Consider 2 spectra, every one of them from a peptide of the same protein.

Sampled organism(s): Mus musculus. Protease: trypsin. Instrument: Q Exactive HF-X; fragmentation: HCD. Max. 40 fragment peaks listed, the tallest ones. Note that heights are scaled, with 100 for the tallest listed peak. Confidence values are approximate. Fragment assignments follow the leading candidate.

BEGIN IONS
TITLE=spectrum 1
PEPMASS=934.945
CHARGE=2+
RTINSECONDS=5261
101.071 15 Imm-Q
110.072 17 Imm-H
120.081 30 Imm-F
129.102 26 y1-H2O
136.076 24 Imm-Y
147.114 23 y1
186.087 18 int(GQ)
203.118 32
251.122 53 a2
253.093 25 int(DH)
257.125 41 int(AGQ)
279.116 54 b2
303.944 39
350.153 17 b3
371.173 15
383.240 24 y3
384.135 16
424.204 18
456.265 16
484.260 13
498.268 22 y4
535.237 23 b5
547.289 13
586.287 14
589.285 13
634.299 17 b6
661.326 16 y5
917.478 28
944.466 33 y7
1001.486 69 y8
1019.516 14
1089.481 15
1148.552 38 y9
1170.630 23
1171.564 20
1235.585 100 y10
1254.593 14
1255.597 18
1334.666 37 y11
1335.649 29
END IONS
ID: FMAGQVSFGPWYDHVK - 0.99

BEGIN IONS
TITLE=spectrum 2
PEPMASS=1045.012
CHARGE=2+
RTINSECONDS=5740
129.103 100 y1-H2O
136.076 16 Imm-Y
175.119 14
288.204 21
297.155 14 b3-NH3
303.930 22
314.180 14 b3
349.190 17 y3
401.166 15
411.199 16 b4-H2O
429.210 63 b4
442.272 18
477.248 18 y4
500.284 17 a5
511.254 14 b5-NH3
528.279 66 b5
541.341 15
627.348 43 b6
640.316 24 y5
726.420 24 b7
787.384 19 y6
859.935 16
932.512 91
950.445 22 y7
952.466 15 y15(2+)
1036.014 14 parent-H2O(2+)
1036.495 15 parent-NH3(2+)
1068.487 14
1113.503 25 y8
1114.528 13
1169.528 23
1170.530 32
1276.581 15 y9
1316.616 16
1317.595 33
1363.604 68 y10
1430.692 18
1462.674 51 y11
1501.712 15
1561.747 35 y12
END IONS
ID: NAKDVVVSYYYFYQMAK - 0.99

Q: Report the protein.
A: Sulfotransferase 1 family member D1 (Sult1d1, Q3UZZ6).

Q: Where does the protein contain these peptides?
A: NAKDVVVSYYYFYQMAK (131-147), FMAGQVSFGPWYDHVK (162-177).

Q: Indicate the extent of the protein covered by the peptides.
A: Sequence coverage: 33/295 residues, 11%.